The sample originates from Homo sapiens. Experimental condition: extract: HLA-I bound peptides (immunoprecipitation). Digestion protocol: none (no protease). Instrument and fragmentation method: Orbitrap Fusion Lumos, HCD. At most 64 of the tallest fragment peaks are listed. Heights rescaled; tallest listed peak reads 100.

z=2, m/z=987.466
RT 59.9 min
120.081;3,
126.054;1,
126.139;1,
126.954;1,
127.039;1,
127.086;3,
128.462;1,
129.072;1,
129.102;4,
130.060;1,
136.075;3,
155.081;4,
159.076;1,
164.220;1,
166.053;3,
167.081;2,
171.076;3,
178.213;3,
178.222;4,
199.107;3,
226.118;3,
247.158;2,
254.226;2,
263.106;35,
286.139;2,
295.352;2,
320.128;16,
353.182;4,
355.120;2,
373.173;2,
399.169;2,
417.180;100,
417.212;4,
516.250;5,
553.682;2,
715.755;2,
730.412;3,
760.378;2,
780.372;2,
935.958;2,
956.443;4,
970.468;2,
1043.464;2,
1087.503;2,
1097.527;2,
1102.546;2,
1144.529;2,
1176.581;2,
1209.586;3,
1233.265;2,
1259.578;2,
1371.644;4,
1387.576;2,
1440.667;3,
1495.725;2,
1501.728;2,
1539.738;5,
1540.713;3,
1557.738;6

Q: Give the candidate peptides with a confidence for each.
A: LSYGYDEKSTGGISVPGPM[+15.9949]
Confidence: firm, 99%

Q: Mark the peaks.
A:
127.09 int(PG-CO)
136.08 immonium Y
155.08 int(PG)
159.08 int(TG)
166.05 y1
199.11 y2-CH4SO
263.11 y2
320.13 y3
353.18 y4-CH4SO
373.17 int(DEK)
399.17 y4-H2O
417.18 y4
516.25 y5
956.44 b8
1043.46 b9
1144.53 b10
1371.64 b13
1440.67 b14-H2O
1539.74 b15-H2O
1540.71 b15-NH3
1557.74 b15

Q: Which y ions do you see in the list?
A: y1, y2, y3, y4 and y5.

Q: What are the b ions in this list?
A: b8, b9, b10, b13 and b15.